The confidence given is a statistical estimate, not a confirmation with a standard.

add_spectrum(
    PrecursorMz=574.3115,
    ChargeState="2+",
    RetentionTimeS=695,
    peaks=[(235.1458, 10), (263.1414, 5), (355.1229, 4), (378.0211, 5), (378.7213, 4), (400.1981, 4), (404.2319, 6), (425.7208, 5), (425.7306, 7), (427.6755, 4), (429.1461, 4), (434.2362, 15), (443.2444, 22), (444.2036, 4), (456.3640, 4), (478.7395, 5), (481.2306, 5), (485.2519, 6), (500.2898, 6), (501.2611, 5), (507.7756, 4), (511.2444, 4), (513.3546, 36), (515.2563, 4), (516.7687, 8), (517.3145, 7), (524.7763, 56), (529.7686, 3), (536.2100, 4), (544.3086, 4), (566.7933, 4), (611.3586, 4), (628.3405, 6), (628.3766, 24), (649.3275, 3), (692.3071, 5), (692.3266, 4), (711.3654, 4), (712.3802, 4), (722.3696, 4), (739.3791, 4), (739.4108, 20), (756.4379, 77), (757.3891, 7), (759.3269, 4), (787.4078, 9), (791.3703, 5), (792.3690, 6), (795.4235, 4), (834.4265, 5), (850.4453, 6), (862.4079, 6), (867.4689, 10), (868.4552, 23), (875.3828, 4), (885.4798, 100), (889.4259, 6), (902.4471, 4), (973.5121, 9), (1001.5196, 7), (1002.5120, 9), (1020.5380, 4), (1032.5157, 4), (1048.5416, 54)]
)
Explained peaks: 513.3546 -> y4, 628.3766 -> y5, 756.4379 -> y6, 378.7213 -> y6++, 885.4798 -> y7, 443.2444 -> y7++, 1048.5416 -> y8, 524.7763 -> y8++, 263.1414 -> b2, 791.3703 -> b6, 1001.5196 -> b8, 501.2611 -> b8++, 611.3586 -> y5-NH3, 739.4108 -> y6-NH3, 867.4689 -> y7-H2O, 868.4552 -> y7-NH3, 434.2362 -> y7-H2O++, 235.1458 -> a2, 973.5121 -> a8, 400.1981 -> QDR internal
Candidate sequences:
1. VYEQDRPLK 99%
Modifications: none
Molecular formula: C51H82N14O16
Mass error: +4.5 ppm
Explained intensity: 69%
From protein: Phosphatidylethanolamine-binding protein 1 (PEBP1, P30086)
Location: 124-132
Observed mass: 1146.608 Da
Stretches of unproven order: P7-L8

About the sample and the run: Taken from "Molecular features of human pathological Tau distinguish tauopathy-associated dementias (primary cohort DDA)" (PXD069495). The specimen is from Homo sapiens. The protein sample was treated with trypsin for digestion. MS instrument: timsTOF Pro.